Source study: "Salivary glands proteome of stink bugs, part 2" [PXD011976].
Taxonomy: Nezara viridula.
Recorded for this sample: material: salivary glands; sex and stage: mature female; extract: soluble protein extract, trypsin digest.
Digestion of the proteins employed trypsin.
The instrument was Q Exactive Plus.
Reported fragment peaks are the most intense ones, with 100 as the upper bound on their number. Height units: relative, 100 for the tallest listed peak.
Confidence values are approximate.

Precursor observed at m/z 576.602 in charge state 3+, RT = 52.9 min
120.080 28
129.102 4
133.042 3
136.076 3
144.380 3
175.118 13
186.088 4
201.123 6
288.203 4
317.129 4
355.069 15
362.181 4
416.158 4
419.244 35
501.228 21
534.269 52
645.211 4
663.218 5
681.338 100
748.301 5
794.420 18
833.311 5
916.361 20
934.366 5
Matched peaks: y1 +R at 175.12 | y2 +L at 288.20 | y3 +M at 419.24 | y4 +D at 534.27 | y5 +F at 681.34 | y6 +I at 794.42 | b3 +YDH at 416.16 | b5 +SC[Carbamidomethyl] at 663.22 | b8 +LGT at 934.37 | b5-18 at 645.21 | b8-18 at 916.36 | imm F at 120.08 | imm C(cam) at 133.04 | imm Y at 136.08
Proposed peptides: {"YDHSC[Carbamidomethyl]LGTIFDMLR": "99%"}
PTMs: carbamidomethylation on C5; Elemental formula: C75H114N20O23S2; Protein: Ufm1-specific protease 2 (NEZAVI_LOCUS3342, A0A9P0H2B9); Protein positions: 193-206; Residues whose order the peaks leave open: Y1-H3, S4-C5, L6-T8